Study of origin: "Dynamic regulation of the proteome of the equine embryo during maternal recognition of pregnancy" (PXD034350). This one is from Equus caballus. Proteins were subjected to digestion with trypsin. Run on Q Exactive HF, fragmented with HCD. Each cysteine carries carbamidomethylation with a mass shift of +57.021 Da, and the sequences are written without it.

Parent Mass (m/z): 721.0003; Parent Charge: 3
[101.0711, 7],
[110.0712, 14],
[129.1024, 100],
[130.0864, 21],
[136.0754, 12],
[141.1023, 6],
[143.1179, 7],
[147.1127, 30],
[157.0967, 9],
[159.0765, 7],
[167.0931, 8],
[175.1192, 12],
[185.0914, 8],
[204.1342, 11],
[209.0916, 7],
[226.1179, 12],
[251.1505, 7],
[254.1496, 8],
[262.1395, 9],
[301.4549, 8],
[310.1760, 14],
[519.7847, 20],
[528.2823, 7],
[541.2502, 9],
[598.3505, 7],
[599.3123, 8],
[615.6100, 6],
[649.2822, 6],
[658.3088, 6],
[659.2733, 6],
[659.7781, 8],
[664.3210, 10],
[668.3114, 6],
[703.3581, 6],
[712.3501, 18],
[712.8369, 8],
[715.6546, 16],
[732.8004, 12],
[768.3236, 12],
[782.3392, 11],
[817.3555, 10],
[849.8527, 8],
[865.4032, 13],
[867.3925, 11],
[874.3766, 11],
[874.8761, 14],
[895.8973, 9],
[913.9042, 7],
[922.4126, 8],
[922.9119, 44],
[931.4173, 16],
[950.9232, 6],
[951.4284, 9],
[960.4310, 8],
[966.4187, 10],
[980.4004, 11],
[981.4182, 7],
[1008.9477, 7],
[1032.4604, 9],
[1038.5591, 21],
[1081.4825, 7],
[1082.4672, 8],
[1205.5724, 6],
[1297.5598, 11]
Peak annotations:
147.1127 → y1
310.1760 → y2
528.2823 → y4
599.3123 → y5
865.4032 → y7
1081.4825 → y9
541.2502 → y9^2
1297.5598 → y11
649.2822 → y11^2
782.3392 → y13^2
874.3766 → y15^2
922.9119 → y16^2
966.4187 → y17^2
817.3555 → b15^2
129.1024 → y1-H2O
130.0864 → y1-NH3
913.9042 → y16-H2O^2
110.0712 → immonium H
136.0754 → immonium Y
874.8761 → y15^2 iso1
Top candidate: KTSPPSHETDTDHEAFAYK
Confidence in the match: very high
Calculated mass: 2159.9760 Da
Backbone bonds with an ion: 11 of 18
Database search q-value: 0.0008
Observed mass: 2159.979 Da